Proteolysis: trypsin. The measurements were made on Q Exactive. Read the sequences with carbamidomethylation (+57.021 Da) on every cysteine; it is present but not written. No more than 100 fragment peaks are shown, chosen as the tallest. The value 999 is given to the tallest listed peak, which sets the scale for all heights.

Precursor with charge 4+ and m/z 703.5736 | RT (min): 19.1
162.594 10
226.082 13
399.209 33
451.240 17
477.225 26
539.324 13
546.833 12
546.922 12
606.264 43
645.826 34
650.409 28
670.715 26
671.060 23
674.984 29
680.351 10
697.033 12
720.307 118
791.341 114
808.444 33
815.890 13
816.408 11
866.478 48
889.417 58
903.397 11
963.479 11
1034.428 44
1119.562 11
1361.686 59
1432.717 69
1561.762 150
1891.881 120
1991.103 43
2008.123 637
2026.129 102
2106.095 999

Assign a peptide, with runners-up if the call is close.
NRQPPSKPQEQAAESENEANENMGR (prob. 99%)

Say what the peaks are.
399.209 is b3 | 477.225 is y4 | 606.264 is y5 | 645.826 is b11(2+) | 680.351 is b6 | 720.307 is y6 | 791.341 is y7 | 808.444 is b7 | 815.890 is b15-H2O(2+) | 889.417 is b16(2+) | 1034.428 is y9 | 1361.686 is b12 | 1432.717 is b13 | 1561.762 is b14 | 1891.881 is b17